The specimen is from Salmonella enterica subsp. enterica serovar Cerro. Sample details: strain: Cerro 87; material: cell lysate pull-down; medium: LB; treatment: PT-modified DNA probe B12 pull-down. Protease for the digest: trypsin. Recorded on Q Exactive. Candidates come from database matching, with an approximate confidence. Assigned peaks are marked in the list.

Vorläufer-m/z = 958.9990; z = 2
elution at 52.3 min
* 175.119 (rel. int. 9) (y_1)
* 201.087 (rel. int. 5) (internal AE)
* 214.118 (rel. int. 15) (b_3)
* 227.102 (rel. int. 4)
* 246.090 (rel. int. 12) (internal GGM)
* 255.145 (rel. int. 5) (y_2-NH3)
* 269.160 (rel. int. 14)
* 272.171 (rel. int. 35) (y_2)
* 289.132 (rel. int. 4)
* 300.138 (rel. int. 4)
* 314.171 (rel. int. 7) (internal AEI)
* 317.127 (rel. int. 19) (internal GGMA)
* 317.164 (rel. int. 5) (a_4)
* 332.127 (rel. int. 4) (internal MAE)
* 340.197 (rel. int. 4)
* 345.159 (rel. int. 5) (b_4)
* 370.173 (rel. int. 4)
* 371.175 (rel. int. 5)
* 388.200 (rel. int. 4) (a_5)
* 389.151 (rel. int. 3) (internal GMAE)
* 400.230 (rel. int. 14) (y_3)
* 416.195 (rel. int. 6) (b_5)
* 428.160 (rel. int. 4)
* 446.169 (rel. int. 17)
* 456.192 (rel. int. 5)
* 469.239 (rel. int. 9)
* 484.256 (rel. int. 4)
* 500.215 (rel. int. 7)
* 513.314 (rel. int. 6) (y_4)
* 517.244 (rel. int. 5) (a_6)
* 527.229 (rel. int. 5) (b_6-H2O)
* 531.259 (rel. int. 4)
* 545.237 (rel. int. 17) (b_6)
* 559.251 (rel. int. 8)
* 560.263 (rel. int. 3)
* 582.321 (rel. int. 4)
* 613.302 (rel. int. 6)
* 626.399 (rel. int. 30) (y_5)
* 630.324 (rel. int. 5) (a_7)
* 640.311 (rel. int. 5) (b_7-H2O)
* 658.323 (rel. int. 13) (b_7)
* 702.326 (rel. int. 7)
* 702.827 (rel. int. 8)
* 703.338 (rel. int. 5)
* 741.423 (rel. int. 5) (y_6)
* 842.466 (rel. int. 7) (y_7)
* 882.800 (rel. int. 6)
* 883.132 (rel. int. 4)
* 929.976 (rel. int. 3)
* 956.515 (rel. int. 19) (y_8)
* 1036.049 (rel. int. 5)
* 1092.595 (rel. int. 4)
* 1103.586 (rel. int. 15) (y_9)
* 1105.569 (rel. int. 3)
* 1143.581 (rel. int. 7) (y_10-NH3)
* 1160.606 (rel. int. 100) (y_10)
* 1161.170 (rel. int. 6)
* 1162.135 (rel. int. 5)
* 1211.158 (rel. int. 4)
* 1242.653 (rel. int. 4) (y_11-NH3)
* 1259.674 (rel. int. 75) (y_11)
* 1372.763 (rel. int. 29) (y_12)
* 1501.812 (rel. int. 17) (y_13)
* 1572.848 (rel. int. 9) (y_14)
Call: VGGMAEIVGFNTDLLQPR
Match confidence: 99%
Modified residues: none; Molecular formula: C84H137N23O26S; Calculated monoisotopic mass: 1915.9826 Da; Backbone bonds with an ion: 15 of 17; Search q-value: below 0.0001; Measured neutral mass: 1915.983 Da